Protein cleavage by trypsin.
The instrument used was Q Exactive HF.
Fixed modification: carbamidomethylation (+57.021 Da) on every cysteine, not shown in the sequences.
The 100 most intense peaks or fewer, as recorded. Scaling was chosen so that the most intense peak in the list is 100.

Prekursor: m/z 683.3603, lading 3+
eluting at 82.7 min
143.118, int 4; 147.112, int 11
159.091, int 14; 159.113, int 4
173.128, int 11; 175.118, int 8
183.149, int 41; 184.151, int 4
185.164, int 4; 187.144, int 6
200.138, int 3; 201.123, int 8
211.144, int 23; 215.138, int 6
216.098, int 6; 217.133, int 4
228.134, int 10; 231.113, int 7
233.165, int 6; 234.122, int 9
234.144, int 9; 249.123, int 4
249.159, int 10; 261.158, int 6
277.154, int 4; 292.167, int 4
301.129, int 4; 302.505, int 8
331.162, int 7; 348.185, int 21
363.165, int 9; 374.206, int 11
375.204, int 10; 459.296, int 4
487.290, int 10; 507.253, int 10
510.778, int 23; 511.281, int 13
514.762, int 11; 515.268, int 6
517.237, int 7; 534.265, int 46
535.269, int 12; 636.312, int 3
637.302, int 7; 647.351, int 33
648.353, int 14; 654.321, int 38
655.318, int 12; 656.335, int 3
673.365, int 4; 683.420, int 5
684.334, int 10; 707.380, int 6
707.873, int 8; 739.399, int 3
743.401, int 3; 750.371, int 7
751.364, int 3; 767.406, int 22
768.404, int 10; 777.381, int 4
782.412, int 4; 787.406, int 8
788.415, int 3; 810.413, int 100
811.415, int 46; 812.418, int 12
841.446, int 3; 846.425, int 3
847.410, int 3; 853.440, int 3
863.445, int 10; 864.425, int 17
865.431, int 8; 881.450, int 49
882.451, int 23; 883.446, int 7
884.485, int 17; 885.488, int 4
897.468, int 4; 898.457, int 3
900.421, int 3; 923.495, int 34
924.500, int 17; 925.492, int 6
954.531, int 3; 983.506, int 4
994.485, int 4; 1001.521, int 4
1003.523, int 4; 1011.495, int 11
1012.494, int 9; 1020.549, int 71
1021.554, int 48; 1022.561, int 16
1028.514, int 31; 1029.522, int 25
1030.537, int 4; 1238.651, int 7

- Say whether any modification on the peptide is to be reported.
  Negative.

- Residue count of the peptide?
  The peptide has 16 residues.

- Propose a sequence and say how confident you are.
    KYSQFINFPIYLWNSK (0.99)

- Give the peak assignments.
  147.112 = y_1+; 234.144 = y_2+; 348.185 = y_3+; 534.265 = y_4+; 647.351 = y_5+; 810.413 = y_6+; 923.495 = y_7+; 1020.549 = y_8+; 510.778 = y_8++; 292.167 = b_2+; 507.253 = b_4+; 654.321 = b_5+; 767.406 = b_6+; 881.450 = b_7+; 1028.514 = b_8+; 514.762 = b_8++; 1238.651 = b_10+; 331.162 = y_3-NH3+; 517.237 = y_4-NH3+; 1003.523 = y_8-NH3+; 636.312 = b_5-H2O+; 637.302 = b_5-NH3+; 375.204 = b_6-H2O++; 863.445 = b_7-H2O+; 864.425 = b_7-NH3+; 1011.495 = b_8-NH3+; 183.149 = int(PI-CO); 200.138 = int(IN-CO); 211.144 = int(PI); 216.098 = int(SQ); 228.134 = int(IN); 233.165 = int(FI-CO); 249.159 = int(IY-CO); 261.158 = int(FI); 277.154 = int(IY); 301.129 = int(WN); 363.165 = int(SQF); 374.206 = int(PIY); 487.290 = int(PIYL); 673.365 = int(PIYLW); 787.406 = int(PIYLWN); 159.091 = imm. W; 184.151 = int(PI-CO) 13C; 511.281 = y_8++ 13C; 515.268 = b_8++ 13C; 535.269 = y_4+ 13C; 648.353 = y_5+ 13C; 768.404 = b_6+ 13C; 788.415 = int(PIYLWN) 13C; 811.415 = y_6+ 13C; 812.418 = y_6+ 13C2; 865.431 = b_7-NH3+ 13C; 882.451 = b_7+ 13C; 924.500 = y_7+ 13C; 1012.494 = b_8-NH3+ 13C; 1021.554 = y_8+ 13C; 1022.561 = y_8+ 13C2; 1029.522 = b_8+ 13C